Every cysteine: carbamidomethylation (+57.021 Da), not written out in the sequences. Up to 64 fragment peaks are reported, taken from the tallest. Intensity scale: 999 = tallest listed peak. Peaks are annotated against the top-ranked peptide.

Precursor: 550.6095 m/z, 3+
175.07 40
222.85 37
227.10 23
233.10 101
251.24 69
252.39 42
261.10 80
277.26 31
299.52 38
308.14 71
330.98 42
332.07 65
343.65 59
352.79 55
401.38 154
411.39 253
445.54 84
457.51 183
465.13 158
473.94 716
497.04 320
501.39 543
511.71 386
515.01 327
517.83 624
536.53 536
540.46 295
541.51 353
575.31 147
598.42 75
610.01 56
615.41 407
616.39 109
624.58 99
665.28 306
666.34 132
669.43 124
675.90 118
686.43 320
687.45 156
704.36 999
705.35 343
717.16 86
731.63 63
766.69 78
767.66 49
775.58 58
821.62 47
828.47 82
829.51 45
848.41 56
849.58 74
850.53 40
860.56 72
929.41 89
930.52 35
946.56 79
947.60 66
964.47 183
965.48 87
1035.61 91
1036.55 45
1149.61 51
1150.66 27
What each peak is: 615.41 (y6), 686.43 (b6), 964.47 (y9), 687.45 (b6 13C), 401.38 (y8 2+), 616.39 (y6 13C), 1035.61 (b9), 965.48 (y9 13C), 445.54 (y4), 946.56 (y9-H2O), 598.42 (y6-NH3), 1036.55 (b9 13C), 175.07 (y1)
Best match: MCIPPSYADLGKAAR
Match probability: 90%
PTMs: only the fixed ones; Calculated monoisotopic mass: 1648.8065 Da; Precursor error: +0.1 ppm; Cleavages seen: 5 of 14; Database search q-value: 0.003; Organism: Homo sapiens

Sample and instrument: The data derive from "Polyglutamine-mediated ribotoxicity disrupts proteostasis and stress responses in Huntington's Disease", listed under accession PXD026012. Organisms in this study: Homo sapiens and Mus musculus. The study asks how polyglutamine-expanded huntingtin disrupts translation, leading to ribosome pausing, collisions and eIF5A depletion in Huntington's disease models. Proteomics was done on isolated polysomes, including RNase-digested polysomes, and on detergent-resistant aggregate fractions from HD mouse brain and cultured cells. Conditions of this sample: method: CID, ion trap MS/MS peak list (MaxQuant). Protease: trypsin. Fragments were measured at unit resolution, so match them within 0.5 m/z.